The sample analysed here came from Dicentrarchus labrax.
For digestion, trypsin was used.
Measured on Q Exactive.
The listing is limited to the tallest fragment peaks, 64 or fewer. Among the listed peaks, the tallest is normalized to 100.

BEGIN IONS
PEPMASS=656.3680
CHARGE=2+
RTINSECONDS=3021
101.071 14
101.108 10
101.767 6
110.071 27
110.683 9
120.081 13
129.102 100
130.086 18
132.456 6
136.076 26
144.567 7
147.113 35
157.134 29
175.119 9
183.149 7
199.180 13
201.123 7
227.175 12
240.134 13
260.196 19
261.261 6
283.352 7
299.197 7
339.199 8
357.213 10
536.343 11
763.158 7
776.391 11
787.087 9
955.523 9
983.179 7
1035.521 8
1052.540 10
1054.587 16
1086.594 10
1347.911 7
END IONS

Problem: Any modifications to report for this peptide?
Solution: No.

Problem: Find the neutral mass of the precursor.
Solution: M = (m/z − 1.00728) × 2 = 1310.721 Da.

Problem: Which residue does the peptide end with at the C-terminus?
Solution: Residue: lysine (K).

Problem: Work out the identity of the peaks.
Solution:
147.113  y(1)
260.196  y(2)
536.343  y(4)
955.523  y(7)
1054.587  y(8)
357.213  b(3)
776.391  b(6)
1052.540  b(8)
129.102  y(1)-H2O
130.086  y(1)-NH3
240.134  b(2)-H2O
339.199  b(3)-H2O
1035.521  b(8)-NH3
101.108  a(1)
101.071  imm. Q
136.076  imm. Y

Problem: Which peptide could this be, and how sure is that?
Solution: KEVQYQYLLK - secure

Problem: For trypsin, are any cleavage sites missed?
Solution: Yes; the enzyme missed 1, after K1.

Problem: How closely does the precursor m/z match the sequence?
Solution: Calculated m/z 656.3690 implies an error of -1.5 ppm.